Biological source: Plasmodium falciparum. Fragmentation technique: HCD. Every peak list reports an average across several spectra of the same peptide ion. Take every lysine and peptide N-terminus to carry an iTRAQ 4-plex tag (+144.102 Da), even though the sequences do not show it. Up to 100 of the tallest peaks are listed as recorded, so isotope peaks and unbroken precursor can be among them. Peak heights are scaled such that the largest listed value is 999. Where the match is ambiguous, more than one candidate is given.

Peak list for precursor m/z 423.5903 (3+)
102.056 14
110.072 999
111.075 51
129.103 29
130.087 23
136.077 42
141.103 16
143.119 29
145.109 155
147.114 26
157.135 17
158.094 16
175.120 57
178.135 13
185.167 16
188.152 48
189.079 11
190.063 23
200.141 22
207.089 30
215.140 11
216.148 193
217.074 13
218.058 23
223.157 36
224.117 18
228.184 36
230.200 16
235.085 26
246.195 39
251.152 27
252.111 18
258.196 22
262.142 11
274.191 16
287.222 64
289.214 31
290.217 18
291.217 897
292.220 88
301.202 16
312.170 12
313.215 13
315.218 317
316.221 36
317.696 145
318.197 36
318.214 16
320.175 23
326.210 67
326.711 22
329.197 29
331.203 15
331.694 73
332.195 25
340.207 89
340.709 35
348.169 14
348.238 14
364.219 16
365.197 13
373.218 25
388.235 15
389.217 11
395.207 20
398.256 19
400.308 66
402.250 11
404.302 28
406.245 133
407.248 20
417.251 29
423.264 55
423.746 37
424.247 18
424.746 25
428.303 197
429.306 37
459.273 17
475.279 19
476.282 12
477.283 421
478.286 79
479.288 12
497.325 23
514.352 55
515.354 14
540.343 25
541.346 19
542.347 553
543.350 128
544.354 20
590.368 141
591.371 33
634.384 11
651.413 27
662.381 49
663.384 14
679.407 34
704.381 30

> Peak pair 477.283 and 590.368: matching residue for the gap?
A residue mass of 113.084, that of leucine or isoleucine (L/I), matches the observed gap of 113.085.

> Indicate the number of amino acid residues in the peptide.
9 residues in total.

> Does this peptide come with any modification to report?
None to report.

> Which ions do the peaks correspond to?
* 110.07 = immonium H
* 111.08 = immonium H isotope
* 145.11 = tag ion
* 188.15 = a1
* 216.15 = b1
* 223.16 = int. HL-CO
* 224.12 = int. NH-CO
* 251.15 = int. HL
* 252.11 = int. NH
* 274.19 = y1-NH3
* 287.22 = a2
* 291.22 = y1
* 292.22 = y1 isotope
* 315.22 = b2
* 316.22 = b2 isotope
* 331.20 = b5-H2O^2
* 331.69 = b5-NH3^2
* 332.20 = b5-NH3^2 isotope
* 340.21 = b5^2
* 340.71 = b5^2 isotope
* 364.22 = y5^2
* 365.20 = int. INH
* 388.24 = y2-H2O
* 389.22 = y2-NH3
* 400.31 = a3
* 406.25 = y2
* 407.25 = y2 isotope
* 428.30 = b3
* 429.31 = b3 isotope
* 459.27 = y3-H2O
* 477.28 = y3
* 478.29 = int. INHL
* 479.29 = int. INHL isotope
* 514.35 = a4
* 515.35 = a4 isotope
* 542.35 = b4
* 543.35 = b4 isotope
* 544.35 = b4 2nd isotope
* 590.37 = y4
* 591.37 = y4 isotope
* 651.41 = a5
* 662.38 = b5-NH3
* 663.38 = b5-NH3 isotope
* 679.41 = b5

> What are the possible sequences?
#1 AVINHLADK	almost certain

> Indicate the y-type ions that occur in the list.
y1, y2, y3, y4 and y5.

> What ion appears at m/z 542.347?
The m/z 542.347 peak is b4, meaning the first 4 residues (AVIN), charge 1+.

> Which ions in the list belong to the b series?
b1, b2, b3, b4 and b5.